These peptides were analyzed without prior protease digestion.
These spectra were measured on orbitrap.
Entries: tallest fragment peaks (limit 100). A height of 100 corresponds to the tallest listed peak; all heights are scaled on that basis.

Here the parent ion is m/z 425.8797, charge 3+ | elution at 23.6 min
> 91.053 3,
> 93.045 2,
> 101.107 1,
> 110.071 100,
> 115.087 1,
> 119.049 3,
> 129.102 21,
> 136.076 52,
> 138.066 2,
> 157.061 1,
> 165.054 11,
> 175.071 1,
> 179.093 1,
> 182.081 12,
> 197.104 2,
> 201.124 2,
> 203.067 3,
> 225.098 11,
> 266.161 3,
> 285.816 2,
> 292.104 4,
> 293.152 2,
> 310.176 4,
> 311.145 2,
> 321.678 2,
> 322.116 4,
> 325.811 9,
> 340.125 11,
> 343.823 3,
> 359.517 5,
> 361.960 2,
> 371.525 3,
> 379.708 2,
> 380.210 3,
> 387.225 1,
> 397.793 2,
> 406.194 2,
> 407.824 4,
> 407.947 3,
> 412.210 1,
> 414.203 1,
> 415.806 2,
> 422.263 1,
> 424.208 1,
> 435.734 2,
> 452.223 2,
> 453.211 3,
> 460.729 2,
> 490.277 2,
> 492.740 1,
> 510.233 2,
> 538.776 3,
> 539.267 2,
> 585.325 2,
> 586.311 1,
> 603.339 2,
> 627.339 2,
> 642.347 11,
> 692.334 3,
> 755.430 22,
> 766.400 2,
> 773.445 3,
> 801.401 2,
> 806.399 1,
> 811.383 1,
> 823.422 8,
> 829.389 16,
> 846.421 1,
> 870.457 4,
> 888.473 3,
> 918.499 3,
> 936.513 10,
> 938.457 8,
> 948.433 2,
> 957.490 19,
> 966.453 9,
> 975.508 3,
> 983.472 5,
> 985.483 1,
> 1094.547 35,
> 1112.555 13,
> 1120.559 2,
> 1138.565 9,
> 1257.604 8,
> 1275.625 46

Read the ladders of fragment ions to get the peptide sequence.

In neutral form, the 3+ precursor at m/z 425.8797 has a mass of 1274.617 Da.

From a start of water plus a proton (19.018), the y ions read from the C-terminal end:
y1 182.081: +163.063 = Y
y2 310.176: +128.095 = K
y4 603.339: +293.163 = possibly H + R
y5 766.400: +163.061 = Y
y6 823.422: +57.022 = G
y7 936.513: +113.091 = L/I
y9 1138.565: +202.052 = possibly D + S
From the final y ion to the whole peptide (MH+): 137.06 = H

b series, N-terminal end first, starting from the mass of a proton (1.007):
b2 225.098: +224.091 = possibly H + S
b3 340.125: +115.027 = D
b4 453.211: +113.086 = L/I
b5 510.233: +57.022 = G
b7 829.389: +319.156 = possibly R + Y
b8 966.453: +137.064 = H
b9 1094.547: +128.094 = K
Subtracting water and the last b ion from MH+: 163.07 = Y

Joining the ladders at b 225.098 and y 1138.565: 87.03 = S
Joining the ladders at b 829.389 and y 603.339: 156.10 = R

The peptide in the match is HSDLGYRHKY, at 1274.616 Da by calculation. Caveat: nothing in these steps tells L from I.

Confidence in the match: 0.99
Fragment annotation: 182.081 y1+; 310.176 y2+; 603.339 y4+; 766.400 y5+; 823.422 y6+; 412.210 y6++; 936.513 y7+; 1138.565 y9+; 225.098 b2+; 340.125 b3+; 453.211 b4+; 510.233 b5+; 829.389 b7+; 966.453 b8+; 1094.547 b9+; 293.152 y2-NH3+; 585.325 y4-H2O+; 586.311 y4-NH3+; 806.399 y6-NH3+; 1120.559 y9-H2O+; 322.116 b3-H2O+; 811.383 b7-H2O+; 406.194 b7-H2O++; 948.433 b8-H2O+; 538.776 b9-H2O++; 539.267 b9-NH3++; 197.104 a2+; 801.401 a7+; 938.457 a8+; 1275.625 parent+; 175.071 int. SD-CO; 203.067 int. SD; 266.161 int. HK; 422.263 int. RHK; 490.277 int. LGYR; 101.107 immonium K; 110.071 immonium H; 136.076 immonium Y